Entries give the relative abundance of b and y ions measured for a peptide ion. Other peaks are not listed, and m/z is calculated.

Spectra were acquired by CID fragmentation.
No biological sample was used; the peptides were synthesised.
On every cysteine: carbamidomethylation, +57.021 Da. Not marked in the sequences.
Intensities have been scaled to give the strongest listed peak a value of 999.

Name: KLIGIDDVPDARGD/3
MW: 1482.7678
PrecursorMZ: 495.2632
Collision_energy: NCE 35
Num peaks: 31
174.087 1 y3(2+)
191.066 3 y2
242.186 5 b2
263.192 2 b5(2+)
267.119 1 y5(2+)
315.646 999 y6(2+)
320.705 1 b6(2+)
347.167 4 y3
355.270 11 b3
365.180 9 y7(2+)
378.219 23 b7(2+)
412.292 9 b4
418.204 44 y4
422.693 4 y8(2+)
427.753 163 b8(2+)
476.279 50 b9(2+)
480.207 44 y9(2+)
525.376 35 b5
533.231 58 y5
565.260 10 y11(2+)
569.311 8 b11(2+)
621.802 9 y12(2+)
630.284 429 y6
640.403 6 b6
647.362 9 b12(2+)
678.344 15 y13(2+)
729.353 2 y7
755.430 120 b7
844.380 1 y8
854.498 301 b8
959.406 1 y9

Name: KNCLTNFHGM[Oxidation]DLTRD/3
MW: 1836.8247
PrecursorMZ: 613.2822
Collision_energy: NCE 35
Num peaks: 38
196.100 2 y3(2+)
202.092 4 b3(2+)
243.145 11 b2
290.146 29 y2
309.157 12 b5(2+)
310.156 7 y5(2+)
366.179 5 b6(2+)
391.194 26 y3
403.176 29 b3
412.184 6 y7(2+)
480.714 118 y8(2+)
504.278 187 y4
508.243 102 b8(2+)
516.260 33 b4
536.753 67 b9(2+)
554.248 90 y9(2+)
610.271 2 b10(2+)
619.305 59 y5
661.793 143 y11(2+)
667.784 122 b11(2+)
718.335 127 y12(2+)
724.326 33 b12(2+)
731.350 40 b6
766.340 138 y6
774.850 29 b13(2+)
798.351 287 y13(2+)
823.361 579 y7
852.901 37 b14(2+)
855.372 999 y14(2+)
878.419 84 b7
960.420 45 y8
1015.478 12 b8
1072.499 2 b9
1107.489 13 y9
1221.532 8 y10
1322.579 15 y11
1334.562 1 b11
1435.663 5 y12

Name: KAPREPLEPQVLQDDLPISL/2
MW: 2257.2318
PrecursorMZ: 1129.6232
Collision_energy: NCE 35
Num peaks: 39
332.218 1 y3
429.271 216 y4
453.293 25 b4
542.355 149 y5
582.336 83 b5
623.351 20 b11(2+)
657.382 15 y6
679.893 26 b12(2+)
743.922 19 b13(2+)
772.409 10 y7
792.473 131 b7
801.436 98 b14(2+)
858.949 190 b15(2+)
900.467 68 y8
915.491 495 b16(2+)
921.515 999 b8
964.018 123 b17(2+)
981.531 12 y17(2+)
1013.551 66 y9
1018.568 35 b9
1020.560 601 b18(2+)
1030.057 603 y18(2+)
1064.076 338 b19(2+)
1065.576 144 y19(2+)
1112.620 30 y10
1146.627 68 b10
1240.678 3 y11
1245.695 233 b11
1337.731 419 y12
1358.779 190 b12
1466.774 23 y13
1486.838 114 b13
1601.865 245 b14
1676.911 65 y15
1716.891 336 b15
1805.953 10 y16
1829.976 320 b16
1927.028 1 b17
1962.054 5 y17

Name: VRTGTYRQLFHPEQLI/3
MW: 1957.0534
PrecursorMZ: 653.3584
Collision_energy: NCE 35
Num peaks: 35
245.186 20 y2
256.177 6 b2
258.150 7 b5(2+)
357.224 9 b3
373.245 23 y3
414.246 4 b4
417.733 16 b7(2+)
442.237 5 y7(2+)
481.762 12 b8(2+)
502.287 8 y4
538.304 46 b9(2+)
562.809 208 y9(2+)
599.340 308 y5
611.838 143 b10(2+)
640.859 50 y10(2+)
678.357 6 b6
680.368 999 b11(2+)
722.391 8 y11(2+)
728.894 30 b12(2+)
736.399 37 y6
772.915 31 y12(2+)
793.415 555 b13(2+)
801.425 11 y13(2+)
834.458 10 b7
851.949 11 y14(2+)
857.445 457 b14(2+)
883.467 11 y7
913.987 72 b15(2+)
930.000 23 y15(2+)
962.517 5 b8
996.551 2 y8
1075.601 3 b9
1124.610 4 y9
1222.669 10 b10
1359.728 1 b11

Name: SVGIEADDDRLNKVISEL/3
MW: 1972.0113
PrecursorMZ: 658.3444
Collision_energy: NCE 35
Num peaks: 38
187.108 2 b2
244.129 14 b3
261.145 2 y2
348.177 4 y3
357.213 19 b4
401.737 1 y7(2+)
458.279 4 y8(2+)
461.261 3 y4
486.256 12 b5
529.741 6 b10(2+)
536.330 5 y9(2+)
557.293 5 b6
560.329 2 y5
586.283 8 b11(2+)
593.843 37 y10(2+)
643.305 7 b12(2+)
651.357 9 y11(2+)
672.320 3 b7
688.424 3 y6
707.352 7 b13(2+)
708.870 43 y12(2+)
744.389 104 y13(2+)
756.886 13 b14(2+)
787.347 8 b8
802.467 3 y7
808.910 351 y14(2+)
813.428 42 b15(2+)
856.944 18 b16(2+)
865.452 47 y15(2+)
893.963 999 y16(2+)
902.374 2 b9
915.551 2 y8
921.466 66 b17(2+)
1058.475 2 b10
1071.652 3 y9
1186.679 2 y10
1285.602 1 b12
1301.706 1 y11

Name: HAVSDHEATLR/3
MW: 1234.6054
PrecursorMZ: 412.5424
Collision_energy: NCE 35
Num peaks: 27
175.119 95 y1
195.129 5 y3(2+)
198.106 2 b4(2+)
209.103 330 b2
230.648 1 y4(2+)
288.203 45 y2
295.169 16 y5(2+)
308.172 58 b3
324.148 577 b6(2+)
363.698 549 y6(2+)
389.251 841 y3
395.204 30 b4
421.212 43 y7(2+)
424.188 148 b8(2+)
460.288 977 y4
464.728 200 y8(2+)
474.712 58 b9(2+)
510.231 503 b5
514.262 408 y9(2+)
549.781 803 y10(2+)
589.330 999 y5
647.290 75 b6
726.389 17 y6
776.332 2 b7
841.416 12 y7
928.448 24 y8
948.417 1 b9

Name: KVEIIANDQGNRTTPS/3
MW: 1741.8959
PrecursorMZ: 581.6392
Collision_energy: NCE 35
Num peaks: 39
179.110 1 b3(2+)
203.103 157 y2
228.171 2 b2
281.153 1 y5(2+)
292.194 1 b5(2+)
304.150 15 y3
338.175 1 y6(2+)
357.213 3 b3
366.685 6 y7(2+)
384.734 2 b7(2+)
405.198 7 y4
430.715 8 y8(2+)
442.248 8 b8(2+)
470.297 10 b4
488.228 8 y9(2+)
506.277 29 b9(2+)
534.788 10 b10(2+)
545.250 10 y10(2+)
561.299 102 y5
583.381 3 b5
591.809 6 b11(2+)
637.310 10 y12(2+)
654.419 12 b6
669.860 58 b12(2+)
675.342 7 y6
720.384 53 b13(2+)
732.363 31 y7
758.374 3 y14(2+)
768.461 8 b7
770.908 999 b14(2+)
807.908 3 y15(2+)
819.434 3 b15(2+)
860.422 4 y8
883.488 7 b8
975.449 2 y9
1011.547 3 b9
1068.568 1 b10
1089.492 1 y10
1182.611 1 b11

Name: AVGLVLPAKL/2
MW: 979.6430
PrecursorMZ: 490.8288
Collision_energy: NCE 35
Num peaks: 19
171.113 210 b2
228.134 152 b3
260.197 88 y2
271.189 23 y5(2+)
331.234 39 y3
341.218 561 b4
377.265 156 y7(2+)
425.281 821 b9(2+)
428.287 835 y4
440.287 722 b5
455.310 140 y9(2+)
541.371 830 y5
553.371 614 b6
640.439 999 y6
650.424 12 b7
721.461 268 b8
753.523 66 y7
810.545 730 y8
849.556 335 b9

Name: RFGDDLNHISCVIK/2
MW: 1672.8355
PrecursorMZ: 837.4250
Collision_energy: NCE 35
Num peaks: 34
260.197 38 y2
304.177 25 b2
359.265 68 y3
361.198 45 b3
476.225 451 b4
478.223 346 b8(2+)
519.296 123 y4
534.765 179 b9(2+)
542.303 73 y9(2+)
578.281 350 b10(2+)
591.252 480 b5
606.328 294 y5
657.330 52 y11(2+)
658.296 410 b11(2+)
685.840 41 y12(2+)
704.336 104 b6
707.830 999 b12(2+)
719.412 188 y6
759.375 42 y13(2+)
764.372 753 b13(2+)
818.379 243 b7
856.471 79 y7
955.438 267 b8
970.514 51 y8
1068.522 394 b9
1083.598 358 y9
1155.554 127 b10
1198.625 376 y10
1313.652 16 y11
1315.585 37 b11
1370.673 14 y12
1414.653 77 b12
1517.742 48 y13
1527.737 60 b13

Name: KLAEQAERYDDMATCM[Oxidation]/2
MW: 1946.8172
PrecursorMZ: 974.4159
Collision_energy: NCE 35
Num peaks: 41
313.223 16 b3
326.084 167 y2
427.132 219 y3
442.266 68 b4
463.756 1 b8(2+)
498.169 94 y4
545.288 5 b9(2+)
570.325 38 b5
602.801 29 b10(2+)
629.209 277 y5
641.362 48 b6
654.239 8 y10(2+)
660.315 61 b11(2+)
689.757 15 y11(2+)
725.835 67 b12(2+)
744.236 190 y6
753.786 53 y12(2+)
761.354 240 b13(2+)
770.404 195 b7
811.878 274 b14(2+)
818.308 20 y13(2+)
853.826 43 y14(2+)
859.263 142 y7
891.893 837 b15(2+)
910.368 244 y15(2+)
926.505 246 b8
1022.326 62 y8
1089.569 203 b9
1178.427 210 y9
1204.596 900 b10
1307.470 91 y10
1319.623 999 b11
1378.507 140 y11
1450.663 332 b12
1506.566 112 y12
1521.700 443 b13
1622.748 144 b14
1635.608 56 y13
1706.646 70 y14
1782.779 3 b15
1819.729 30 y15

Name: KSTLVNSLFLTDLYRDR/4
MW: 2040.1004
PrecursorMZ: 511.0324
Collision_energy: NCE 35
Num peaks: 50
159.095 1 b3(2+)
175.119 7 y1
216.134 3 b2
223.627 1 y3(2+)
265.171 10 b5(2+)
279.812 1 y6(3+)
290.146 3 y2
305.159 3 y4(2+)
313.495 3 y7(3+)
317.182 2 b3
322.192 8 b6(2+)
351.189 28 y8(3+)
361.701 16 y5(2+)
365.708 78 b7(2+)
400.212 242 y9(3+)
419.214 31 y6(2+)
422.250 186 b8(2+)
430.266 36 b4
437.907 48 y10(3+)
446.247 11 y3
466.917 30 y11(3+)
469.738 91 y7(2+)
495.785 62 b9(2+)
504.932 4 y12(3+)
526.280 282 y8(2+)
529.334 58 b5
552.327 32 b10(2+)
575.649 3 y14(3+)
584.661 5 b15(3+)
599.814 999 y9(2+)
602.850 18 b11(2+)
609.310 5 y4
609.332 5 y15(3+)
638.342 12 y16(3+)
643.377 30 b6
656.356 58 y10(2+)
660.364 7 b12(2+)
699.872 75 y11(2+)
722.394 3 y5
730.409 93 b7
756.894 45 y12(2+)
798.438 2 b14(2+)
806.428 1 y13(2+)
837.421 1 y6
843.493 52 b8
876.488 1 b15(2+)
913.494 1 y15(2+)
938.469 1 y7
990.562 5 b9
1103.646 1 b10

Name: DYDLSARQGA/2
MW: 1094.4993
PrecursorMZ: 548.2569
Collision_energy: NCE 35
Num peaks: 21
275.135 97 y3
279.098 186 b2
295.156 1 y6(2+)
351.698 12 y7(2+)
394.124 557 b3
409.212 46 y8(2+)
411.193 4 b7(2+)
431.236 353 y4
475.222 99 b8(2+)
490.743 289 y9(2+)
502.273 469 y5
503.733 414 b9(2+)
507.209 475 b4
589.305 999 y6
594.241 252 b5
665.278 124 b6
702.389 311 y7
817.416 499 y8
821.379 340 b7
949.437 199 b8
1006.459 6 b9

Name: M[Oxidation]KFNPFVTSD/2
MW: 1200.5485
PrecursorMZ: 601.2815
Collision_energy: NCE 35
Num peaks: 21
221.077 148 y2
276.138 53 b2
322.124 422 y3
391.189 64 b6(2+)
421.193 109 y4
423.206 57 b3
440.723 190 b7(2+)
491.247 300 b8(2+)
527.764 9 y9(2+)
534.763 176 b9(2+)
537.249 352 b4
568.261 37 y5
634.302 28 b5
665.314 412 y6
779.357 76 y7
781.370 283 b6
880.439 999 b7
926.425 74 y8
981.486 235 b8
1054.520 22 y9
1068.518 4 b9